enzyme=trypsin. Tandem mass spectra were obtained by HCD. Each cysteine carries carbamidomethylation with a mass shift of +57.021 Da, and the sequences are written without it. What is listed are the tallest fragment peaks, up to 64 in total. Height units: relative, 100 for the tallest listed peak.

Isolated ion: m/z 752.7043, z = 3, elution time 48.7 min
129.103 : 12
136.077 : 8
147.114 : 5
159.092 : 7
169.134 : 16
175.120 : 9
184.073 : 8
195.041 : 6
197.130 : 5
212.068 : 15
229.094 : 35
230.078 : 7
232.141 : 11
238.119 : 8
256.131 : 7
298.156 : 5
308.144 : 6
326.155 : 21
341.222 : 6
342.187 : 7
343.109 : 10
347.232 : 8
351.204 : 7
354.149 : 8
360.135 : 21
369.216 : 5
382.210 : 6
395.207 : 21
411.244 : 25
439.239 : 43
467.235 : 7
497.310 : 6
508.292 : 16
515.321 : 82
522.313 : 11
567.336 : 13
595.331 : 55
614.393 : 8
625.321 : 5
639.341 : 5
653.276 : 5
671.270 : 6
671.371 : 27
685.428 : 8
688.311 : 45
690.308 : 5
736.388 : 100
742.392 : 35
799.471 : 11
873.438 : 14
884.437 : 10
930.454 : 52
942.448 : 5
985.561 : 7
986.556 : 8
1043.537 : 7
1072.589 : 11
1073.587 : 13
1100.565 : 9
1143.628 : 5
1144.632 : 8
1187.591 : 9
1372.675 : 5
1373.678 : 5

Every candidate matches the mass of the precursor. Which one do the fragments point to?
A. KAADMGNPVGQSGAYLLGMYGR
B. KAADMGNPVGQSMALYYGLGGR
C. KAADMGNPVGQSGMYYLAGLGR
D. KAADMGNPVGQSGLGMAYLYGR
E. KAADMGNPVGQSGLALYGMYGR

Candidate D: KAADMGNPVGQSGLGMAYLYGR.

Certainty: confident, 99%
Fragment ions:
  136.077 imm. Y
  175.120 y_1+
  232.141 y_2+
  382.210 internal-PVGQ
  395.207 y_3+
  508.292 y_4+
  688.311 b_7+
  742.392 y_6+
  873.438 y_7+
  884.437 b_9+
  930.454 y_8+
  1043.537 y_9+
  1100.565 y_10+
  1187.591 y_11+
  1372.675 y_13+
  1373.678 y_13+ M+1
Probable second peptide in the scan: NNMASWNAVPASIK/2 at m/z 751.88, with y_1+ 147.114, b_2+ 229.094, y_3+ 347.232, b_3+ 360.135, y_5+ 515.321, y_6+ 614.393, y_7+ 685.428, y_8+ 799.471, y_10+ 1072.589, y_11+ 1143.628